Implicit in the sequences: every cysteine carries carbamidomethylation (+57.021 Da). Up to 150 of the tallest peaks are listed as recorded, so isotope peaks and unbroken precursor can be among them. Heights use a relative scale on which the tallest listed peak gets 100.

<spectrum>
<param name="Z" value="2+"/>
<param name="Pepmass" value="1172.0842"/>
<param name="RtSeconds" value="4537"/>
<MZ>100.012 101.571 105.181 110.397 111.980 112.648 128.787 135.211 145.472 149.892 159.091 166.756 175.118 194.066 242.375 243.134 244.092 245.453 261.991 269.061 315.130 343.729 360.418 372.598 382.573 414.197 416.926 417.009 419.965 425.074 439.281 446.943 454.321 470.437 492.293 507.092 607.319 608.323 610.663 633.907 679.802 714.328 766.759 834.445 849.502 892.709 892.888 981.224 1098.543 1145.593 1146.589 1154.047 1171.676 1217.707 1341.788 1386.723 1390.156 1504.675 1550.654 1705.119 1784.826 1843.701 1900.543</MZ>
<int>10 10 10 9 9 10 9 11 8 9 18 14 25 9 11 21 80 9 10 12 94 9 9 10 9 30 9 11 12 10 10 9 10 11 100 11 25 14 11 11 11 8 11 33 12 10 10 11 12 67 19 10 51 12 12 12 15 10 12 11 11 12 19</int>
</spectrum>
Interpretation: NEAVLEWDQLPVDVQN[+0.9840]GFIR - strong, 90%
Molecular formula: C105H159N27O34
Explained intensity: 49%
Cleavages seen: 9 of 19
Protein match: Interleukin-6 receptor subunit beta (IL6ST, P40189)
Position in protein: 533-552
Taxon: Homo sapiens
Observed mass: 2342.154 Da
Stretches of unproven order: N1-E2, L5-D8, Q9-L10, P11-D13, V14-Q15, G17-I19
Peak identities:
m/z 159.091: W immonium
m/z 175.118: y1
m/z 243.134: LE internal
m/z 244.092: b2
m/z 315.130: b3
m/z 414.197: b4
m/z 492.293: y4
m/z 607.319: y5
m/z 608.323: y5 M+1
m/z 834.445: y7
m/z 1145.593: y10
m/z 1146.589: y10 M+1
m/z 1386.723: y12

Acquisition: The biological source of the sample is Homo sapiens. Recorded for this sample: clinical group: histologically normal; time: adult; material: platelets; extract: basic reversed-phase peptide fractionation; method: basic reversed-phase fractionation, LTQ Orbitrap Velos; fraction: 10. Protease used: trypsin. MS/MS fragmentation: HCD.